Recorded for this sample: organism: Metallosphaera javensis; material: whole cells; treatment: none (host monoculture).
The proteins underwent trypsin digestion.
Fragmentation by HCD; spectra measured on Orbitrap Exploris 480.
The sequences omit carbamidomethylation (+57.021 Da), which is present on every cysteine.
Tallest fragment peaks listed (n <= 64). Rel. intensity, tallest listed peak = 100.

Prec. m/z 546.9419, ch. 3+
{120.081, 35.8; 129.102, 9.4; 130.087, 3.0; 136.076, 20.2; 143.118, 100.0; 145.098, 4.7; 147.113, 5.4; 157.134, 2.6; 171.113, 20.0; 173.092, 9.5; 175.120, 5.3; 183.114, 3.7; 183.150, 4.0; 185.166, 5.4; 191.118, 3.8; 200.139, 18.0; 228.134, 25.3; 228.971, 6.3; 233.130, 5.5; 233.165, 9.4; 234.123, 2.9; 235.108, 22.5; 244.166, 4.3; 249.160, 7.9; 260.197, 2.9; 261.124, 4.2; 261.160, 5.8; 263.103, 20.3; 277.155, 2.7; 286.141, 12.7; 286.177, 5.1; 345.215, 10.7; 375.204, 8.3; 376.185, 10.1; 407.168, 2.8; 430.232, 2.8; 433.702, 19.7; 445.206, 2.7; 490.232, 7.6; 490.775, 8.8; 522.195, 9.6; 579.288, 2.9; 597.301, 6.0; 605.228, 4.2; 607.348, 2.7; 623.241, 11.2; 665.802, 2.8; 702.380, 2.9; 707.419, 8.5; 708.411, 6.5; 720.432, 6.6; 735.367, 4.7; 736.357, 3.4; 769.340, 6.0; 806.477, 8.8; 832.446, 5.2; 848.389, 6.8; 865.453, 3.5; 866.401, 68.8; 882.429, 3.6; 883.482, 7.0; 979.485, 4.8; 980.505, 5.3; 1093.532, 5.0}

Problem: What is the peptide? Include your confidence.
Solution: GIDFINIPGDHDTPK
ID confidence: 0.99

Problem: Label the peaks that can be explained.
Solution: 120.081: imm(F) | 129.102: y1-H2O | 130.087: y1-NH3 | 143.118: a2 | 147.113: y1 | 171.113: b2 | 200.139: internal-IN-CO | 228.134: internal-IN | 233.165: internal-FI-CO | 235.108: internal-DF-CO | 244.166: y2 | 261.160: internal-FI | 263.103: internal-DF | 286.141: b3 | 345.215: y3 | 375.204: internal-FIN | 376.185: internal-IDF | 407.168: internal-PGDH | 433.702: y8(2+) | 490.232: internal-DFIN | 522.195: internal-PGDHD | 579.288: y5-H2O | 597.301: y5 | 623.241: internal-PGDHDT | 848.389: y8-H2O | 866.401: y8 | 979.485: y9 | 1093.532: y10

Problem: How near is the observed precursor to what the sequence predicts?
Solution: Using the theoretical m/z of 546.9423, one obtains an error of -0.6 ppm.

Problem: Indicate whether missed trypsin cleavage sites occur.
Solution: Missed cleavages: none.

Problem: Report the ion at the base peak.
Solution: Identity of m/z 143.118: a2 - the first 2 residues (GI), charge 1+, minus CO.

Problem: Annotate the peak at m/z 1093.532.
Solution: m/z 1093.532 is labelled y10, which refers to the last 10 residues (NIPGDHDTPK), charge 1+.